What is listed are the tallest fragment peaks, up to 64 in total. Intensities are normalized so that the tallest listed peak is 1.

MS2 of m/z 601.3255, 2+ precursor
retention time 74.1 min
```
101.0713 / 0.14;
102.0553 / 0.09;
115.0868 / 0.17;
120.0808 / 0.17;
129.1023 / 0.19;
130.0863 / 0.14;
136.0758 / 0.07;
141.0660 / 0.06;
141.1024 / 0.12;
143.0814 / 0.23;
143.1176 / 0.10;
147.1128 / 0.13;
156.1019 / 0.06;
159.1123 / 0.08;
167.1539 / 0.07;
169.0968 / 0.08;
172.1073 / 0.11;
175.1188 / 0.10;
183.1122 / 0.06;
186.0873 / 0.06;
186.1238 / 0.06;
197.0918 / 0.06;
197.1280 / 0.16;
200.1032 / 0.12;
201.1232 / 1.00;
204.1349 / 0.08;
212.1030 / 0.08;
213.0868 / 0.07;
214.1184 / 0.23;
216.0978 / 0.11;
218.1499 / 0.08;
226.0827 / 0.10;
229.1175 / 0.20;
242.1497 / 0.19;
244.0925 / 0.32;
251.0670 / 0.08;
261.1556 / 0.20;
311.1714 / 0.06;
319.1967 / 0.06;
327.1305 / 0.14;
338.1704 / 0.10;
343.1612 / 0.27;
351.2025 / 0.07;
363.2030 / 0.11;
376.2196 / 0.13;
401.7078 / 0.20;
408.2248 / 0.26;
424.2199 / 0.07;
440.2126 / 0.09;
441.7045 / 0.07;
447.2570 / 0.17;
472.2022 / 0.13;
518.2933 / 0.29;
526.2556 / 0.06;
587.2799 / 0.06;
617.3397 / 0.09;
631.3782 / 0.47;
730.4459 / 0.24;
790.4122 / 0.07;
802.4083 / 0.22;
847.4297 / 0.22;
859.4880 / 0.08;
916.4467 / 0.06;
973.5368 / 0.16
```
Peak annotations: 147.1128: y1 +K, 218.1499: y2 +A, 319.1967: y3 +T, 376.2196: y4 +G, 447.2570: y5 +A, 518.2933: y6 +A, 631.3782: y7 +I, 730.4459: y8 +V, 859.4880: y9 +E, 973.5368: y10 +N, 229.1175: b2 +DI, 343.1612: b3 +N, 472.2022: b4 +E, 129.1023: y1-H2O, 130.0863: y1-NH3, 201.1232: a2, 200.1032: int AAG, 102.0553: immonium E
Hits:
1) DINEVIAAGTAK [0.99]
Modifications: none; Chemical formula: C51H88N14O19; Mass error: +1.2 ppm; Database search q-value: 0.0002; Order not shown by the fragments: D1-I2

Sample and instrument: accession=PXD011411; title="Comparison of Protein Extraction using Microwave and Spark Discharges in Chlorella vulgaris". Biological source: Chlorella vulgaris. Experimental condition: material: whole cells; treatment: spark discharge; extract: pellet; time: directly processed. Proteolytic enzyme: trypsin. Instrument: Q Exactive; fragmentation: HCD.